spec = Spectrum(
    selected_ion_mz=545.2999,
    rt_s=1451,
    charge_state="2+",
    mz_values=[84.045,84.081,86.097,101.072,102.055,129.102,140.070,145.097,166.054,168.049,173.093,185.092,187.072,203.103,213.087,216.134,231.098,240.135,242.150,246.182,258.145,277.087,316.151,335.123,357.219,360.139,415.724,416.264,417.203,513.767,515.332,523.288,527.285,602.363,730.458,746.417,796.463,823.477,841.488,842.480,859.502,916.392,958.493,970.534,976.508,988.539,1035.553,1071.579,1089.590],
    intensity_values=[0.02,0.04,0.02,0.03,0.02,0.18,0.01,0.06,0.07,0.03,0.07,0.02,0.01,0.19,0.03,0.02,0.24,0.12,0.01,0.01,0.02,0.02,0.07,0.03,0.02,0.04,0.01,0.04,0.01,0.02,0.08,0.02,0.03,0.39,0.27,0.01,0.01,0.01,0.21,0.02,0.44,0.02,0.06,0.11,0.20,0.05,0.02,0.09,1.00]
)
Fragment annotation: 1089.590 prec, 859.502 y_7, 602.363 y_5, 730.458 y_6, 231.098 b_2, 841.488 y_7-H2O, 203.103 a_2, 240.135 internal-EK-H2O, 970.534 y_8-H2O, 515.332 y_4, 958.493 b_8, 988.539 y_8, 416.264 y_3, 84.081 imm. K-NH3, 360.139 b_3, 213.087 b_2-H2O, 101.072 imm. Q, 102.055 imm. E, 216.134 internal-KS, 84.045 imm. E-H2O, 86.097 imm. L/I, 842.480 y_7-NH3, 258.145 internal-EK, 357.219 y_6-NH3 2+, 415.724 b_7 2+, 242.150 y_2-H2O
ID: TEEKSVRQI
Confidence: 99%
Mods: none
Molecular formula: C45H80N14O17
Calculated monoisotopic mass: 1088.5826 Da
Precursor mass error: +2.4 ppm
Share of listed intensity explained: 77%
Bond coverage: 8 of 8
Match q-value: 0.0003
Source protein: Tectonin beta-propeller repeat-containing protein 2 (TECPR2, O15040)
Residues: 198-206
Species: Homo sapiens
Order not fixed by the main ion series: none

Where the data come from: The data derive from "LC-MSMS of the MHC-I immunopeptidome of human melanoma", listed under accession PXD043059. Sample from Homo sapiens. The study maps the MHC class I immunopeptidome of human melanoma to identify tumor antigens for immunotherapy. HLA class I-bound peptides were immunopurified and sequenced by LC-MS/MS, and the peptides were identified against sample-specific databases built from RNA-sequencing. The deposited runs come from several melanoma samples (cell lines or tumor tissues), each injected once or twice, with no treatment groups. The peptides were not produced by a protease digestion step. Which instrument? orbitrap.